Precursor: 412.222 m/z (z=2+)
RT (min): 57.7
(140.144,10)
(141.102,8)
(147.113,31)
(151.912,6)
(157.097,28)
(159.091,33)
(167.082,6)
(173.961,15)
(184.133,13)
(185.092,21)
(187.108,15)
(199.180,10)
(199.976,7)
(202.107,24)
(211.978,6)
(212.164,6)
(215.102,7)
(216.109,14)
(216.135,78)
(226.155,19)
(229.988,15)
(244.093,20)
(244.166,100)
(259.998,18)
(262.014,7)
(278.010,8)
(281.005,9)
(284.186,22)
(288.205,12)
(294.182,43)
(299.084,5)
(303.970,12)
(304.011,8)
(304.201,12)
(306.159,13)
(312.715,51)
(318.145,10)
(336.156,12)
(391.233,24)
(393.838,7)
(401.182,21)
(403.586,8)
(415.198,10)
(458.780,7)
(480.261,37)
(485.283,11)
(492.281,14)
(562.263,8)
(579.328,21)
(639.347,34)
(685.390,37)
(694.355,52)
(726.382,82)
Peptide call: PSFTFPK - 99%
Molecular formula: C41H58N8O10
Bond coverage: 6 of 6
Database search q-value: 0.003
Protein: Chondroitin sulfate proteoglycan 5 isoform X1 (cspg5a, A0A8M3B1Y9)
Position in protein: 275-281
Species: Danio rerio
Identified fragments: 147.11 is y1, 244.17 is y2, 391.23 is y3, 492.28 is y4, 639.35 is y5, 726.38 is y6, 185.09 is b2, 226.16 is y2-18, 167.08 is b2-18, 415.20 is b4-18, 562.26 is b5-18, 157.10 is a2, 318.15 is internal SFT-18, 336.16 is internal SFT

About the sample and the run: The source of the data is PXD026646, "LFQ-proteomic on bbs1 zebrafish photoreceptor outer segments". The sample under study is from Danio rerio. Study of the role of Bbs1/BBSome in zebrafish photoreceptor outer segment protein composition. Outer segments were mechanically isolated and sucrose-gradient enriched from adult (5 month) zygotic bbs1 mutants and wild-type sibling controls (4 pooled samples each) and analysed by label-free quantitative proteomics. Experimental condition: material: photoreceptor outer segments (retina); genotype: wild type sibling; time: adult, 5 months; extract: sucrose gradient enriched outer segments. Digestion was done with trypsin. Note that the data were acquired on Q Exactive HF with HCD fragmentation.